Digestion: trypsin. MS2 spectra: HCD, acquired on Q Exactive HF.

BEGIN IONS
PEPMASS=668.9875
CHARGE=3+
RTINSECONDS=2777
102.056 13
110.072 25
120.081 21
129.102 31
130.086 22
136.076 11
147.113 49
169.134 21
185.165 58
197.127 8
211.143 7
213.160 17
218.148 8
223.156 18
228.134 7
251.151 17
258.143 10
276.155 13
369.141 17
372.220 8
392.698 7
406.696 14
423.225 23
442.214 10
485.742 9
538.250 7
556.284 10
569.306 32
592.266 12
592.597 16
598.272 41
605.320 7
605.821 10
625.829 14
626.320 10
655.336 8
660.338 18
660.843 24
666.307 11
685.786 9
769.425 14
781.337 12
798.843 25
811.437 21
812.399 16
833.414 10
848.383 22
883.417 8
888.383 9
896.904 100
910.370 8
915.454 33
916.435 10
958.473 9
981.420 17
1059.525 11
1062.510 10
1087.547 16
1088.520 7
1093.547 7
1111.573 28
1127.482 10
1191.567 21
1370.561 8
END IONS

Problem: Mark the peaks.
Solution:
y1 147.113
y2 276.155
y3 423.225
y4 538.250
y5 666.307
y6 781.337
y7 910.370
y8 981.420
y13(2+) 798.843
y14(2+) 848.383
y15(2+) 896.904
y15(3+) 598.272
b2 213.160
y1-18 129.102
y1-17 130.086
y2-18 258.143
y15-17(2+) 888.383
a2 185.165
imm(E) 102.056
imm(F) 120.081

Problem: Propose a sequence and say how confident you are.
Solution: LVPVERNSEAEDQDFEK
Probability: 99%
Other candidates: none found